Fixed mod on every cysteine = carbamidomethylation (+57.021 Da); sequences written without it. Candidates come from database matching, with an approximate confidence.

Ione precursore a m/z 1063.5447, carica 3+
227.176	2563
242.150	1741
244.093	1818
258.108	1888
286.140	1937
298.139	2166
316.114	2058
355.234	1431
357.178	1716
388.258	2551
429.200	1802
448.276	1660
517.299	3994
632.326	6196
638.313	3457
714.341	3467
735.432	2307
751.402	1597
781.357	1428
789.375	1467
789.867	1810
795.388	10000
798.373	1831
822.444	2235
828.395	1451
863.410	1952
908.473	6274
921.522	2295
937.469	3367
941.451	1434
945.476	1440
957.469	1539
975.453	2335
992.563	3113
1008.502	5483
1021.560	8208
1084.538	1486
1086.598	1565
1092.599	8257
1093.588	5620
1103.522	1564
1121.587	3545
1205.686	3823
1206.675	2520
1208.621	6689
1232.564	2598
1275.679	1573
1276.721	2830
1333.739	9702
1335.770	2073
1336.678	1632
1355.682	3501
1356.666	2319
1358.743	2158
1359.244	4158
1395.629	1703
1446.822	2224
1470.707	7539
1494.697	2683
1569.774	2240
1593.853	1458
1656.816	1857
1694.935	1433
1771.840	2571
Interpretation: NKDQEVNFQEYVTFLGALALIYN(+0.98)EALKG
Probability correct: 0.99
Modified residues: deamidation on N23
Calculated mass: 3187.6077 Da
Error: +1.4 ppm
From protein: Protein S100-A6 (S100A6, P06703)
Organism: Homo sapiens
Precursor neutral mass: 3187.612 Da
Order not fixed by the main ion series: N1-V6, A25-G28
Matched peaks: LI internal = 227.176, LGA internal = 242.150, DQ internal = 244.093, QE internal = 258.108, N(+0.98)EA internal = 316.114, LGAL internal = 355.234, QEV internal = 357.178, y4 = 388.258, N(+0.98)EAL internal = 429.200, y5 = 517.299, y6 = 632.326, b6 = 714.341, b13-H2O^2 = 789.375, b13-NH3^2 = 789.867, y7 = 795.388, b13^2 = 798.373, b7 = 828.395, y8 = 908.473, b8 = 975.453, y9 = 1021.560, b19^2 = 1084.538, y10 = 1092.599, b9 = 1103.522, y11 = 1205.686, b10 = 1232.564, y12 = 1276.721, y13 = 1333.739, b23^2 = 1336.678, b11 = 1395.629, y14 = 1446.822, b12 = 1494.697, y16 = 1694.935

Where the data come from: Sample origin: Homo sapiens. Conditions of this sample: material: lung tissue; clinical group: lung adenocarcinoma tumor; method: nanoLC-MS/MS, Q Exactive Plus, data-dependent, label-free. Fragmentation | HCD.